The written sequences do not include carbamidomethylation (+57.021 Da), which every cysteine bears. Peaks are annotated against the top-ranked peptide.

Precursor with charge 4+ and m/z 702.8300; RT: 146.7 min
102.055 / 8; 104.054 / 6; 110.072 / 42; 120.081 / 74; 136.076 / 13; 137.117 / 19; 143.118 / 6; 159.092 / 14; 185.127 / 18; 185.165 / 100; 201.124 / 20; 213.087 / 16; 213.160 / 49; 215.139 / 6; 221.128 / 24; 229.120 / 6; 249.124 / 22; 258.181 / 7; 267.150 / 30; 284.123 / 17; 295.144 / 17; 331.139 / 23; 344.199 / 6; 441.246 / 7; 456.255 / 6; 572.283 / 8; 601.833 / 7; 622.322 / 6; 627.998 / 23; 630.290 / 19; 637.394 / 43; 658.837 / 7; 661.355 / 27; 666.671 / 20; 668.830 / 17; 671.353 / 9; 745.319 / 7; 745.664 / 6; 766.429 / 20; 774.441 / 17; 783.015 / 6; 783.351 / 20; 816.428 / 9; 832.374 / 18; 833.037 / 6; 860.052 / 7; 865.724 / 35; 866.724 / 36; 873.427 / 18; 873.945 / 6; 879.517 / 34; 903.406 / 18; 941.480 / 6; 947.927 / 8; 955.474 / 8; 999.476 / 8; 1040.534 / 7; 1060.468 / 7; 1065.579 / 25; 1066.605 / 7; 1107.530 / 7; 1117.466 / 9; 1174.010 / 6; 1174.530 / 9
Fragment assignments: 102.06 = y1-H2O, 185.13 = a2, 104.05 = immonium M, 159.09 = immonium W
Proposed peptide: (ac)-GLEVEQLSTTCQNLQWLKEEMET - 60%
Measured neutral mass: 2807.291 Da

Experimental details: The specimen is from Homo sapiens. Recorded for this sample: material: formalin-fixed paraffin-embedded tumor tissue; clinical group: diffuse large B-cell lymphoma; mixed: patient tumor and super-SILAC cell line standard; extract: tryptic peptides, strong anion exchange fractionation. The data were collected using HCD fragmentation.